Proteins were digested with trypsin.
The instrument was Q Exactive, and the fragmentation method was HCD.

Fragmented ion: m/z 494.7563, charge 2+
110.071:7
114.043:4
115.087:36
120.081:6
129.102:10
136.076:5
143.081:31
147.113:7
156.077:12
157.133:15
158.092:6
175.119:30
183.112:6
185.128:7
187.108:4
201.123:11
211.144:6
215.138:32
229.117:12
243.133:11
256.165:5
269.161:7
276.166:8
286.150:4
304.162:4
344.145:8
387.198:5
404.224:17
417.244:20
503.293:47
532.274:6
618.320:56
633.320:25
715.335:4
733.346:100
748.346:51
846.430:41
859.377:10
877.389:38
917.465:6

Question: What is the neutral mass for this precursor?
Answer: With 1.00728 as the proton mass, (m/z − 1.00728) × 2 = 987.498 Da.

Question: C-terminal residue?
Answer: R (arginine).

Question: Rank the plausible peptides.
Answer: AALDDVQTR
Probability: 0.99

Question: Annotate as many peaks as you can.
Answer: 733.346 = y6, 618.320 = y5, 503.293 = y4, 846.430 = y7, 115.087 = a2, 143.081 = b2, 175.119 = y1, 404.224 = y3, 157.133 = AL-CO internal, 229.117 = LD internal, 201.123 = LD-CO internal, 344.145 = LDD internal, 276.166 = y2, 185.128 = AL internal, 158.092 = y1-NH3, 917.465 = y8, 387.198 = y3-NH3, 256.165 = b3, 715.335 = y6-H2O

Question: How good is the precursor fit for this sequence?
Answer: The m/z should be 494.7565 in theory, so the error is -0.5 ppm.